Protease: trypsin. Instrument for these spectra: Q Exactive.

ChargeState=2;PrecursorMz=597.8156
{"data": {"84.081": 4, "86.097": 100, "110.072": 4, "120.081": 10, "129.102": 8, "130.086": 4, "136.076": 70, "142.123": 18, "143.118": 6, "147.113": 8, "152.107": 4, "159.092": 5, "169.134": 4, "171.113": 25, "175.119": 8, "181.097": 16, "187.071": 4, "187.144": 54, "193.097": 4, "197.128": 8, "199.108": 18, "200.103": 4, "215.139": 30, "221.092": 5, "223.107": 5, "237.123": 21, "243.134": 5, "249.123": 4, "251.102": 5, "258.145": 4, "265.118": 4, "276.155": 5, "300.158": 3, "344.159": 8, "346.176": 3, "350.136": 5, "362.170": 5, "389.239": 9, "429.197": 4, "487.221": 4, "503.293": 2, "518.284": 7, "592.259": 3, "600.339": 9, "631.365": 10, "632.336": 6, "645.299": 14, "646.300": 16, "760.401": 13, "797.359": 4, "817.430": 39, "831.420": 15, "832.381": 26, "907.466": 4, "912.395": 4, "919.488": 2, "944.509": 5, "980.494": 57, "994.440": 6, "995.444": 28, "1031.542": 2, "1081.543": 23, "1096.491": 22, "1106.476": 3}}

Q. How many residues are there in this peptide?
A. A total of 10 residues.

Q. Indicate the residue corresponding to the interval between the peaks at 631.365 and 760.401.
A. The spacing of 129.036 matches glutamate (E), whose residue mass is 129.043.

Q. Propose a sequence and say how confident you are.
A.
#1 ITYGEIELEK | confident, 99%

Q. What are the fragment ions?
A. 147.11 (y1), 276.16 (y2), 389.24 (y3), 518.28 (y4), 631.37 (y5), 760.40 (y6), 817.43 (y7), 980.49 (y8), 1081.54 (y9), 215.14 (b2), 129.10 (y1-H2O), 130.09 (y1-NH3), 258.15 (y2-H2O), 197.13 (b2-H2O), 187.14 (a2), 187.07 (GE internal), 193.10 (YG-CO internal), 221.09 (YG internal), 237.12 (TY-CO internal), 243.13 (EI internal), 265.12 (TY internal), 300.16 (GEI internal), 350.14 (YGE internal), 429.20 (GEIE internal), 84.08 (immonium K-NH3), 86.10 (immonium L/I), 136.08 (immonium Y)

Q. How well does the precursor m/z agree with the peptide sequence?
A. With a calculated m/z of 597.8163, the error comes to -1.1 ppm.